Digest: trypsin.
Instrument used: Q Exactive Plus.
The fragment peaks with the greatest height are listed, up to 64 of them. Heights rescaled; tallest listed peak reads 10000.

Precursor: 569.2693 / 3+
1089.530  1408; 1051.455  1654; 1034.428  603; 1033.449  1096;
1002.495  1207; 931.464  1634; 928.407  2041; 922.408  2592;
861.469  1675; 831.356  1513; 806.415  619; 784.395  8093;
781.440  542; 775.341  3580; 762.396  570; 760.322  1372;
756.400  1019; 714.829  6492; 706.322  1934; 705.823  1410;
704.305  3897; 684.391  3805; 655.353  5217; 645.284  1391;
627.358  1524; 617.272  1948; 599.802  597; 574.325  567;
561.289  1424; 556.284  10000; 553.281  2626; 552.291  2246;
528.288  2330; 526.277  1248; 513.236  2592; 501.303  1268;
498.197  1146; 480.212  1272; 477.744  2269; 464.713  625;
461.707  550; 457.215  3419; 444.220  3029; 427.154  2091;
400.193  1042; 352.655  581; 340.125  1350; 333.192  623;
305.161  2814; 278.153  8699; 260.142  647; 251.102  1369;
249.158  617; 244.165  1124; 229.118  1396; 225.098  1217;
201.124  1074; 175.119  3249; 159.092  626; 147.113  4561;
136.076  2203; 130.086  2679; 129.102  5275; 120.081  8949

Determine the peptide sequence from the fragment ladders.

For the precursor at m/z 569.2693 in charge state 3+, the neutral mass is 1704.786 Da.

y ladder, starting at 19.018 for water plus a proton, read from the C-terminus:
y1 147.113: +128.095 = K
y2 278.153: +131.040 = M
y4 480.212: +202.059 = maybe A + M, or D + S; order not shown
y5 617.272: +137.060 = H
y6 704.305: +87.033 = S
y7 775.341: +71.036 = A
y8 922.408: +147.067 = F
y9 1051.455: +129.047 = E
Intact peptide (MH+) less the final y ion: 654.34 = residues left unassigned

b-ion ladder, read starting at the N-terminus, from a single proton (1.007):
b? 400.193: +399.186 = residues left unassigned
b? 457.215: +57.022 = G
b? 556.284: +99.069 = V
b? 655.353: +99.069 = V
b? 784.395: +129.042 = E
b? 931.464: +147.069 = F
b? 1002.495: +71.031 = A
b? 1089.530: +87.035 = S

Together the steps give <gap 399.186>GVVEFASH<gap 202.059>MK, with each open stretch written as its mass.

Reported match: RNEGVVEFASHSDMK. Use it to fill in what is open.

The gap of 399.186 is RNE, calculated 399.187.
The gap of 202.059 is SD, calculated 202.059.
The whole peptide comes to 1704.789 Da, against 1704.786 measured.

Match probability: 99%
Peak labels: 556.284 is b5; 120.081 is imm(F); 278.153 is y2; 784.395 is b7; 714.829 is b13(2+); 129.102 is y1-18; 655.353 is b6; 147.113 is y1; 704.305 is y6; 775.341 is y7; 457.215 is b4; 130.086 is y1-17; 922.408 is y8; 528.288 is a5; 427.154 is internal SHSD; 617.272 is y5; 706.322 is b13-17(2+); 1051.455 is y9; 931.464 is b8; 627.358 is a6; 705.823 is b13-18(2+); 1089.530 is b10; 229.118 is internal VE; 340.125 is internal HSD; 480.212 is y4; 225.098 is internal SH; 1002.495 is b9; 1033.449 is y9-18; 201.124 is internal VE-28; 400.193 is b3; 756.400 is a7; 260.142 is y2-18; 1034.428 is y9-17; 352.655 is y6(2+); 461.707 is y8(2+)